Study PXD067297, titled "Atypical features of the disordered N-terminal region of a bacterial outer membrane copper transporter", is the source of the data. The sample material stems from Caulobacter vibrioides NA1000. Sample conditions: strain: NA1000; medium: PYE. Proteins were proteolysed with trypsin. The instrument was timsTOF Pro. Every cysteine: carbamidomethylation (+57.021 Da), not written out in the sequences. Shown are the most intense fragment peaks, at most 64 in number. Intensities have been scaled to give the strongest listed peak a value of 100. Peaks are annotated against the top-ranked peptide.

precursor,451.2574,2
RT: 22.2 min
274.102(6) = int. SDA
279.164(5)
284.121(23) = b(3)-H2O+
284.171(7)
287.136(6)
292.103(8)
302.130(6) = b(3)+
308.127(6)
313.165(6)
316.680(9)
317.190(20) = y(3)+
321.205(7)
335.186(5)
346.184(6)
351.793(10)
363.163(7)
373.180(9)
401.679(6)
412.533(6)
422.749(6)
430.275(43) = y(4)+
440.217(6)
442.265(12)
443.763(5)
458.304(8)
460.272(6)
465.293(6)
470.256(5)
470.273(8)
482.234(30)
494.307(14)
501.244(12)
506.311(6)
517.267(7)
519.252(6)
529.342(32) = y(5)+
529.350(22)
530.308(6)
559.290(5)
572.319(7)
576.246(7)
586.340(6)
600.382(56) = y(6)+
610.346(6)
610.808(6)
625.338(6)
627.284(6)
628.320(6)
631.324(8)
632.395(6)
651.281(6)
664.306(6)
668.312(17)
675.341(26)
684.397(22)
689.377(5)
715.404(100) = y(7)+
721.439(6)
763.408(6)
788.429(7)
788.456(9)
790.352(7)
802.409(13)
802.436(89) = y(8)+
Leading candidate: VSDAVLAAR
Assignment confidence: very high
Mods: none; Molecular formula: C38H68N12O13; Mass error: -2.9 ppm; Bonds covered: 6 of 8; Precursor neutral mass: 900.500 Da; Cleavage: one end was not made by the enzyme; Residues the ladder does not order: A7-R9